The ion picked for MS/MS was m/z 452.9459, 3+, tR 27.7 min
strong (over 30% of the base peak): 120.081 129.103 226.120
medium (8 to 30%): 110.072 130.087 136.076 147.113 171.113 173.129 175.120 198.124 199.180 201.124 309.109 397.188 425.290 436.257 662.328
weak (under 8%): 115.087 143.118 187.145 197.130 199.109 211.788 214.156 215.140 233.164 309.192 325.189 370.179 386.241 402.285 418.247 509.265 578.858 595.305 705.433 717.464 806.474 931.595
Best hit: LSPQTLTTIVKR
Conf.: 90%
Competing matches: none in contention
PTMs: none | Elemental formula: C60H109N17O18 | Monoisotopic mass: 1355.8136 Da | Explained intensity: 15% | Cleavages seen: 5 of 11 | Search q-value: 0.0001 | Neutral mass: 1355.816 Da | Residues the ladder does not order: L1-S2, P3-Q4, T5-L6, T7-I9, V10-K11
Fragment matches:
  173.129 a2
  175.120 y1
  201.124 b2
  386.241 y10+++
  402.285 y3
  578.858 y10++
  717.464 y6
  931.595 y8

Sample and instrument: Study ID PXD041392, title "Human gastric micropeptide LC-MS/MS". This one is from Homo sapiens. The study seeks to identify noncanonical micropeptides translated from small open reading frames, including those from noncoding RNAs, using a large predicted-ORF reference library and ultrafiltration-enriched tandem mass spectrometry. Samples include normal gastric tissue, gastric cancer tissue and gastric cancer cell lines; detected peptides were further studied by CRISPR screening for roles in cell proliferation. enzyme=trypsin. The instrument was Orbitrap Fusion Lumos, and the fragmentation method was HCD.